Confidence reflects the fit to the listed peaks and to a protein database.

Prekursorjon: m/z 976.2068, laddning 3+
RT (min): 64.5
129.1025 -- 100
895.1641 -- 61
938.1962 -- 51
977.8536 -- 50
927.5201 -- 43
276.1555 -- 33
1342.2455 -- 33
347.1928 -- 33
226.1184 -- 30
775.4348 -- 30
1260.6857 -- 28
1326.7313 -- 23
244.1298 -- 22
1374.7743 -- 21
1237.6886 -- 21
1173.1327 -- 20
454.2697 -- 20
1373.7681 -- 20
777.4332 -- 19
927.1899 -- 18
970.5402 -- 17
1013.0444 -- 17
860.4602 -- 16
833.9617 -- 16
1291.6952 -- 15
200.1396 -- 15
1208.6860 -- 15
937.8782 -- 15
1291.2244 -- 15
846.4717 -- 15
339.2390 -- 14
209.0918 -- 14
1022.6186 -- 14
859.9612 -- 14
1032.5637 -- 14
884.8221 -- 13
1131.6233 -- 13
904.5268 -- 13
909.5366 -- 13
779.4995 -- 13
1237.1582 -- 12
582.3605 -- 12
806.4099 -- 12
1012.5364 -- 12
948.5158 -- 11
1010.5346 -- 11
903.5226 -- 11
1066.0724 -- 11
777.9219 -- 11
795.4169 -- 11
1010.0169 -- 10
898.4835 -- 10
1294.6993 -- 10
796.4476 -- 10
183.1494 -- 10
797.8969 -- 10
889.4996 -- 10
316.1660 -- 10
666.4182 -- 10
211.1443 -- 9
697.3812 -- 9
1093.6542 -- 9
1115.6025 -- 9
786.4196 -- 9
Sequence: DKPLKDVIIADC[+57.0215]GKIEVEKPFAIAKE, probability 99%
Modifications: carbamidomethylation on C12
Chemical formula: C132H220N32O40S
Precursor error: +3.4 ppm
Matched intensity: 57%
Taxon: Homo sapiens
Order not fixed by the main ion series: D1-K2, P3-L4, C12-K14, P20-I23, K25-E26
Identified fragments:
mz,ion
276.1555,y2+
347.1928,y3+
775.4348,y7+
903.5226,y8+
1032.5637,y9+
1131.6233,y10+
1260.6857,y11+
1373.7681,y12+
859.9612,y15++
1066.0724,y19++
1115.6025,y20++
1173.1327,y21++
1237.1582,y22++
1342.2455,y24++
895.1641,y24+++
244.1298,b2+
454.2697,b4+
582.3605,b5+
697.3812,b6+
796.4476,b7+
909.5366,b8+
1022.6186,b9+
1093.6542,b10+
1208.6860,b11+
777.4332,b14++
833.9617,b15++
898.4835,b16++
1012.5364,b18++
226.1184,b2-H2O+
970.5402,prec-NH3+++
183.1494,int PL-CO
200.1396,int AK
211.1443,int PL
316.1660,int PFA
339.2390,int KPL
666.4182,int PLKDVI
860.4602,y15++ isotope
1013.0444,b18++ isotope
1374.7743,y12+ isotope

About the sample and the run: organism=Homo sapiens. Ion dissociation was performed by HCD.